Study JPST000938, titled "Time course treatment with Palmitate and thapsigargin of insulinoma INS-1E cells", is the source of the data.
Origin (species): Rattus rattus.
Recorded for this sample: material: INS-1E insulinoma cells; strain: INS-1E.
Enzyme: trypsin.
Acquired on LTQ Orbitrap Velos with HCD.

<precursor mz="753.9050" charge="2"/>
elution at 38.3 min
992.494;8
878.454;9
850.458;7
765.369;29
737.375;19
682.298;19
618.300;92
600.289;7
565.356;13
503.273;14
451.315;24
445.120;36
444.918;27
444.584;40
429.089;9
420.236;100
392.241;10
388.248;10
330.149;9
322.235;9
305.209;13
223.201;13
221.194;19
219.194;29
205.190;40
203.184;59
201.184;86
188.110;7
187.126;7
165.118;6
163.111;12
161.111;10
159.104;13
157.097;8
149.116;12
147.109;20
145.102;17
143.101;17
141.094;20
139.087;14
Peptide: [iTRAQ8plex]-DM[Oxidation]DFLNK[iTRAQ8plex], confident, 99%
Modifications: an iTRAQ 8-plex tag on the N-terminus, oxidation on M2 and an iTRAQ 8-plex tag on K7
Calculated mass: 1505.8009 Da
From protein: Phosphatidylinositol 5-phosphate 4-kinase type-2 gamma (Pip4k2c, O88370)
Observed mass: 1505.795 Da
Peak labels:
- 451.32: y1
- 565.36: y2
- 420.24: b1
- 682.30: b3
- 503.27: b2-CH4SO
- 618.30: b3-CH4SO
- 765.37: b4-CH4SO
- 878.45: b5-CH4SO
- 992.49: b6-CH4SO
- 392.24: a1
- 305.21: tag ion